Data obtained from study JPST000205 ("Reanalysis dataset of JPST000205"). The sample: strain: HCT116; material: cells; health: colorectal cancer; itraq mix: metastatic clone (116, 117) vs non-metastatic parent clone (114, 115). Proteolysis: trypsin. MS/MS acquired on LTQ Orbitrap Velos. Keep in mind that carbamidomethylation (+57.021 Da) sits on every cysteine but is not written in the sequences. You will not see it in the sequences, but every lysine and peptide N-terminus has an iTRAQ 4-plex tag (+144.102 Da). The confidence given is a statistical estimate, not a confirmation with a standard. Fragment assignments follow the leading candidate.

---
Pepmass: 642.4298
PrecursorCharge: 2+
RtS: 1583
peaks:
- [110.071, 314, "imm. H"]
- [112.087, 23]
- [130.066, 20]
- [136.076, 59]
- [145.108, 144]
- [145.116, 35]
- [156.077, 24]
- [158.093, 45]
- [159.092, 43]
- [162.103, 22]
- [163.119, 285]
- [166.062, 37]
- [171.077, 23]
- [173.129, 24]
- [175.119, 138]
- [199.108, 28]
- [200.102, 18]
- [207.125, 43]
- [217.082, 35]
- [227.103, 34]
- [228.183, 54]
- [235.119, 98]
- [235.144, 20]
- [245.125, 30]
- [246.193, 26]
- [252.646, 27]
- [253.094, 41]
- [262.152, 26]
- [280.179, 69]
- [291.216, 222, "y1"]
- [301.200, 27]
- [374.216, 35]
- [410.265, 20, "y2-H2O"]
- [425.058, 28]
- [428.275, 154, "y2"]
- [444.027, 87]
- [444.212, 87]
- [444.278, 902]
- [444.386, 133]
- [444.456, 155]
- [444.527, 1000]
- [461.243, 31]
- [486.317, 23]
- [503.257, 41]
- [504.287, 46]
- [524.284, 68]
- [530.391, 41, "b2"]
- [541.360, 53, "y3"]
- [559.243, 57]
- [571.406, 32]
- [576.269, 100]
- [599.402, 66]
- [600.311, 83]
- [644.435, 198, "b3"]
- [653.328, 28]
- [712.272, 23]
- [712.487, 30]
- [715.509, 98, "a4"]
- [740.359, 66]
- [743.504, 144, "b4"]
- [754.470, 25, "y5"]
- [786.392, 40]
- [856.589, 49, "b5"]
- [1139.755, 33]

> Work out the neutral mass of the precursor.
With 1.00728 as the proton mass, (m/z − 1.00728) × 2 = 1282.845 Da.

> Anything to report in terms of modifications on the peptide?
None.

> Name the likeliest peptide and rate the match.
{"LKNVIHK": 0.95}

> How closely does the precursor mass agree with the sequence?
Theoretical m/z 642.4298; mass error 0.0 ppm.

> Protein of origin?
Eukaryotic translation initiation factor 3 subunit B (EIF3B, P55884), residues 203 to 209.